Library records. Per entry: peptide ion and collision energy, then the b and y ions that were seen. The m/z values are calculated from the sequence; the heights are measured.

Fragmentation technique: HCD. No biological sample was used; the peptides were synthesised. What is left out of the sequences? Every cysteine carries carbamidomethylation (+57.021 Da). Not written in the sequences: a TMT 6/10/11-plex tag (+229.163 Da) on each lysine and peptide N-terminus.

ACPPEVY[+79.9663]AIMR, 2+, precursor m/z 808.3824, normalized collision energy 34
175.119 : 35 y1
301.207 : 40 b1
306.159 : 14 y2
419.243 : 3 y3
461.238 : 100 b2
558.291 : 4 b3
578.267 : 10 y9²⁺
658.282 : 8 y10²⁺
733.310 : 4 y5
784.386 : 15 b5
832.379 : 10 y6
883.455 : 13 b6
1058.474 : 13 y8
1155.527 : 50 y9
1197.521 : 9 b8
1315.557 : 6 y10
1441.646 : 5 b10

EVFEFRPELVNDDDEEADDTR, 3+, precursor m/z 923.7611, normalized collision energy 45
175.119 : 31 y1
276.167 : 100 y2
359.213 : 34 b1
391.194 : 10 y3
458.281 : 23 b2
506.221 : 1 y4
519.284 : 1 b6²⁺
577.258 : 4 y5
605.350 : 16 b3
632.332 : 5 b8²⁺
688.874 : 3 b9²⁺
706.300 : 1 y6
734.392 : 21 b4
835.343 : 4 y7
852.943 : 1 b12²⁺
881.461 : 5 b5
910.457 : 2 b13²⁺
950.370 : 3 y8
967.970 : 2 b14²⁺

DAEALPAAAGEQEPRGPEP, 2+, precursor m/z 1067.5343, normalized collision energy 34
116.071 : 1 y1
345.197 : 36 b1
416.234 : 13 b2
545.277 : 55 b3
555.289 : 11 y5
616.314 : 100 b4
652.341 : 52 y6
729.398 : 84 b5
781.384 : 3 y7
826.451 : 9 b6
868.444 : 8 b15²⁺
896.955 : 4 b16²⁺
897.488 : 13 b7
909.442 : 9 y8
968.525 : 7 b8
1010.003 : 19 b18²⁺
1038.485 : 4 y9
1039.562 : 8 b9
1095.506 : 8 y10
1166.544 : 8 y11
1225.626 : 5 b11
1237.581 : 8 y12
1308.618 : 15 y13
1405.671 : 75 y14
1482.727 : 8 b13
1518.755 : 8 y15
1789.871 : 4 y18